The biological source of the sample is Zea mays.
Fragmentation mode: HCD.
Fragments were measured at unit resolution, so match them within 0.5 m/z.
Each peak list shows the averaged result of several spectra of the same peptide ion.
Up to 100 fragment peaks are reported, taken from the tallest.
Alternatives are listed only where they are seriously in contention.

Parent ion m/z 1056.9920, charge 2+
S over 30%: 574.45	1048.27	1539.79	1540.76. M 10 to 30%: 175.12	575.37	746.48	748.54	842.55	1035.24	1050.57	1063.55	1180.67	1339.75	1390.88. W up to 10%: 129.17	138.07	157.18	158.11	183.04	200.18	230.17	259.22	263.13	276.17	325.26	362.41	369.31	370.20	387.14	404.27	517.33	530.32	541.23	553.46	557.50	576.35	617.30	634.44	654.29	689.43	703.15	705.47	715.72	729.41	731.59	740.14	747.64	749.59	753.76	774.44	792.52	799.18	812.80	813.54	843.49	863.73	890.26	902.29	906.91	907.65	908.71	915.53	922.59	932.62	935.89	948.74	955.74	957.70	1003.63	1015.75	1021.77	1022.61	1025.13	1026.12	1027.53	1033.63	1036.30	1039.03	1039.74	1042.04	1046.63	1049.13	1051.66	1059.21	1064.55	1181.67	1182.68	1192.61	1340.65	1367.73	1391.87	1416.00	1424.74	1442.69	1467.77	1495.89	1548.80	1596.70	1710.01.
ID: AQTSTERFEMWGDGLQTR, 0.99
Matched intensity: 64%; Order not shown by the fragments: A1-Q2, T3-E6
Annotated peaks: 574.45 -> y5; 1539.79 -> b13; 1048.27 -> precursor-H2O++; 1540.76 -> b13 iso1; 748.54 -> y12++; 575.37 -> y5 iso1; 1063.55 -> y9; 1050.57 -> b9; 1339.75 -> y11; 175.12 -> y1; 746.48 -> y7; 932.62 -> y8; 1181.67 -> b10; 200.18 -> b2; 1340.65 -> y11 iso1; 259.22 -> y2-NH3; 774.44 -> b7; 915.53 -> y8-NH3; 1710.01 -> b15; 1367.73 -> b11; 1424.74 -> b12; 1022.61 -> a9; 1192.61 -> y10; 1495.89 -> y12; 1064.55 -> y9 iso1; 1051.66 -> b9 iso1; 158.11 -> y1-NH3; 370.20 -> b4-H2O; 404.27 -> y3; 517.33 -> y4; 689.43 -> y6; 1596.70 -> b14; 747.64 -> y7 iso1; 1046.63 -> y9-NH3; 276.17 -> y2; 1182.68 -> b10 iso1; 729.41 -> y7-NH3; 1033.63 -> b9-NH3; 557.50 -> y5-NH3; 157.18 -> y1-H2O